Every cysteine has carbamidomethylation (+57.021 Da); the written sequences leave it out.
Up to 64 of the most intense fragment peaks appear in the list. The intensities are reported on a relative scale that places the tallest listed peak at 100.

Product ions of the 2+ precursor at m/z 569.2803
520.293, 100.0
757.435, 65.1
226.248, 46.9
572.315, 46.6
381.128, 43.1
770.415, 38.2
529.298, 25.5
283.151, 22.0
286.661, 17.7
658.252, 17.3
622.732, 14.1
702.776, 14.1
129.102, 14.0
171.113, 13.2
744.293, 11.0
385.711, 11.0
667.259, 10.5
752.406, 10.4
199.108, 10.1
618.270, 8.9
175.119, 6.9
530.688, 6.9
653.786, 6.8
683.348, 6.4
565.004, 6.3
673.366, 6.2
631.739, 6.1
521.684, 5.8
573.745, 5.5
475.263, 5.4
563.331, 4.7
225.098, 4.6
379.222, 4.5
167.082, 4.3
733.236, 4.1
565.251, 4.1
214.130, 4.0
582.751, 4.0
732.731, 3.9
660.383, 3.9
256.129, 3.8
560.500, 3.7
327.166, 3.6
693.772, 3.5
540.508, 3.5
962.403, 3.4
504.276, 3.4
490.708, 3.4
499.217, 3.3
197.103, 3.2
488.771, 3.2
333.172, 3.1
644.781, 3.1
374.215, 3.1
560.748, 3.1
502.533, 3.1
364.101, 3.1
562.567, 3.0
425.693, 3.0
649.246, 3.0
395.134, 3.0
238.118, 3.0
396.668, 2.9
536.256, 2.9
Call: GRS[Phospho]PPPPPPR
Certainty: confident
Modified residues: phosphorylation on S3
Bonds covered: 5 of 9
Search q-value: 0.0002
Labelled peaks:
520.293, 100.0 [parent-98(2+)]
757.435, 65.1 [y7]
226.248, 46.9 [unknown]
572.315, 46.6 [unknown]
381.128, 43.1 [b3]
770.415, 38.2 [unknown]
529.298, 25.5 [unknown]
283.151, 22.0 [b3-98]
286.661, 17.7 [unknown]
658.252, 17.3 [unknown]
622.732, 14.1 [unknown]
702.776, 14.1 [unknown]
129.102, 14.0 [unknown]
171.113, 13.2 [unknown]
744.293, 11.0 [unknown]
385.711, 11.0 [unknown]
667.259, 10.5 [unknown]
752.406, 10.4 [unknown]
199.108, 10.1 [unknown]
618.270, 8.9 [unknown]
175.119, 6.9 [y1]
530.688, 6.9 [unknown]
653.786, 6.8 [unknown]
683.348, 6.4 [unknown]
565.004, 6.3 [unknown]
673.366, 6.2 [unknown]
631.739, 6.1 [unknown]
521.684, 5.8 [unknown]
573.745, 5.5 [unknown]
475.263, 5.4 [unknown]
563.331, 4.7 [y5]
225.098, 4.6 [unknown]
379.222, 4.5 [y7(2+)]
167.082, 4.3 [unknown]
733.236, 4.1 [unknown]
565.251, 4.1 [unknown]
214.130, 4.0 [b2]
582.751, 4.0 [unknown]
732.731, 3.9 [unknown]
660.383, 3.9 [y6]
256.129, 3.8 [unknown]
560.500, 3.7 [unknown]
327.166, 3.6 [unknown]
693.772, 3.5 [unknown]
540.508, 3.5 [unknown]
962.403, 3.4 [unknown]
504.276, 3.4 [unknown]
490.708, 3.4 [unknown]
499.217, 3.3 [unknown]
197.103, 3.2 [b2-17]
488.771, 3.2 [unknown]
333.172, 3.1 [unknown]
644.781, 3.1 [unknown]
374.215, 3.1 [unknown]
560.748, 3.1 [unknown]
502.533, 3.1 [unknown]
364.101, 3.1 [b3-17]
562.567, 3.0 [unknown]
425.693, 3.0 [unknown]
649.246, 3.0 [unknown]
395.134, 3.0 [unknown]
238.118, 3.0 [unknown]
396.668, 2.9 [unknown]
536.256, 2.9 [unknown]

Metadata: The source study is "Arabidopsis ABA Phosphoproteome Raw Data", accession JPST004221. Material from Arabidopsis thaliana was analysed. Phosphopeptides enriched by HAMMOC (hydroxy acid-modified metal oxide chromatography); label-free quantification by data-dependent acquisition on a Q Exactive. Recorded for this sample: strain: Col-0; genotype: wild type; material: shoot; treatment: abscisic acid (ABA); dose: 50 µM; time: 90 min; extract: phosphopeptide enrichment (HAMMOC). Proteolysis was carried out with trypsin. Which instrument and fragmentation? Q Exactive and HCD.